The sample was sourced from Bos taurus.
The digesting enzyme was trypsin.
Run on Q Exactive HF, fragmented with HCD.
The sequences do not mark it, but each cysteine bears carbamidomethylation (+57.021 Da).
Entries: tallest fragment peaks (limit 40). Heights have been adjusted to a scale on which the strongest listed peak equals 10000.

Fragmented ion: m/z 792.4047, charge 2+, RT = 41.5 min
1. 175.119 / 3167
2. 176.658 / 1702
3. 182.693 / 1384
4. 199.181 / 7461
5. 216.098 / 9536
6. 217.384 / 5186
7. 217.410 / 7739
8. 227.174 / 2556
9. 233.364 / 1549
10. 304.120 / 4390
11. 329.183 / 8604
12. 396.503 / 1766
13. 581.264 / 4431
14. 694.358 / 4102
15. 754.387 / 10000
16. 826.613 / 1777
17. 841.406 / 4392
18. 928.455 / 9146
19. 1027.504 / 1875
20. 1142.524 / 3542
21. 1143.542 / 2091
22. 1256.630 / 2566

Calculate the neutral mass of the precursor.
1582.795 Da, where the mass equals 2 times (m/z − 1.00728).

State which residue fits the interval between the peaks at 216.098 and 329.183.
That is a gap of 113.085, so it matches leucine or isoleucine (L/I) (residue mass 113.084).

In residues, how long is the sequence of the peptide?
Peptide length = 16 residues.

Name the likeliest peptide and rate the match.
SQLLDVSSPPSGSPGR
Match probability: 0.99
Other possibilities: -

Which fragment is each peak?
175.119 y1+
199.181 int(LL-CO)
216.098 b2+
227.174 int(LL)
329.183 b3+
754.387 y8+
841.406 y9+
928.455 y10+
1027.504 y11+
1142.524 y12+

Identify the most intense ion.
Peak m/z 754.387 -> y8+: the last 8 residues (PPSGSPGR), charge 1+.

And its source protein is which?
Ankyrin repeat and LEM domain-containing protein 2 (ANKLE2, E1BFD1), residues 902 to 917.

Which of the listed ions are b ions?
b2 and b3.